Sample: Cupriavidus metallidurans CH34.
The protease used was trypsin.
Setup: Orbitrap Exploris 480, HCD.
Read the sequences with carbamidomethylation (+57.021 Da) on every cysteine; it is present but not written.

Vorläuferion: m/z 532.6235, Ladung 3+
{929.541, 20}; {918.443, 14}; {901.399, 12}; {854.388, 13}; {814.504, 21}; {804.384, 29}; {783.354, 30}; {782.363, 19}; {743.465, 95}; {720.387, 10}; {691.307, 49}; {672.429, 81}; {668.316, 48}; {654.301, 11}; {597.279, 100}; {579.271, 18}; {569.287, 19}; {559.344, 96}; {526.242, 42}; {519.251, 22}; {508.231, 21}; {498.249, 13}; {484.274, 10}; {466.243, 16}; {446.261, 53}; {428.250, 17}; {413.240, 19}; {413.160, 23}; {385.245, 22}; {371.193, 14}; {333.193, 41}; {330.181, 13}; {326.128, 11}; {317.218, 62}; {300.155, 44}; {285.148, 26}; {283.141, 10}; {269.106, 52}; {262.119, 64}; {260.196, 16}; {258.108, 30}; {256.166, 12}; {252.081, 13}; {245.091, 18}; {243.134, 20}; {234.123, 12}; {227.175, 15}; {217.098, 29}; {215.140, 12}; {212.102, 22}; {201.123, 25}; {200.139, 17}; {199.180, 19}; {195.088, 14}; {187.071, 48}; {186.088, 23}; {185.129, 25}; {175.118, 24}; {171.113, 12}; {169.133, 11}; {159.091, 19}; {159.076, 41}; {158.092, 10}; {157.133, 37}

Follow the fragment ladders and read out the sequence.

The precursor appears at m/z 532.6235 with charge 3+; its neutral mass is 1594.849 Da.

From a start of water plus a proton (19.018), the y ions read from the C-terminal end:
y2 260.196: +241.178 = maybe K + L/I; order not shown
y3 317.218: +57.022 = G
y4 446.261: +129.043 = E
y5 559.344: +113.083 = L/I
y6 672.429: +113.085 = L/I
y7 743.465: +71.036 = A
y8 814.504: +71.039 = A
Delta mass, final y ion to intact peptide (MH+): 781.35 = a gap that this step does not resolve

b series, N-terminal residue first, counted from a proton (1.007):
b2 269.106: +268.099 = maybe H + M; order not shown
b3 326.128: +57.022 = G
b4 413.160: +87.032 = S
b5 526.242: +113.082 = L/I
b6 597.279: +71.037 = A
b7 668.316: +71.037 = A
b8 782.363: +114.047 = N

Reading, N- to C-terminus: <gap 268.099>GSLAANAALLEG<gap 241.178> (unresolved stretches are given as masses). Read L as L or I.

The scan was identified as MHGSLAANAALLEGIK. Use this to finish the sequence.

268.099 Da is MH, whose residues add up to 268.099.
241.178 Da is IK, whose residues add up to 241.179.
The whole peptide comes to 1594.850 Da, against 1594.849 measured.

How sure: very high
Assignments: 260.196 y2, 317.218 y3, 446.261 y4, 559.344 y5, 672.429 y6, 743.465 y7, 814.504 y8, 269.106 b2, 326.128 b3, 413.160 b4, 526.242 b5, 597.279 b6, 668.316 b7, 782.363 b8, 428.250 y4-H2O, 508.231 b5-H2O, 579.271 b6-H2O, 498.249 a5, 569.287 a6, 157.133 int LA-CO, 158.092 int AN-CO, 159.076 int EG-CO, 171.113 int GI, 185.129 int LA, 186.088 int AN, 187.071 int EG, 195.088 int HG, 199.180 int LL-CO, 201.123 int SL, 215.140 int LE-CO, 227.175 int LL, 243.134 int LE, 256.166 int LAA, 300.155 int LEG, 413.240 int LLEG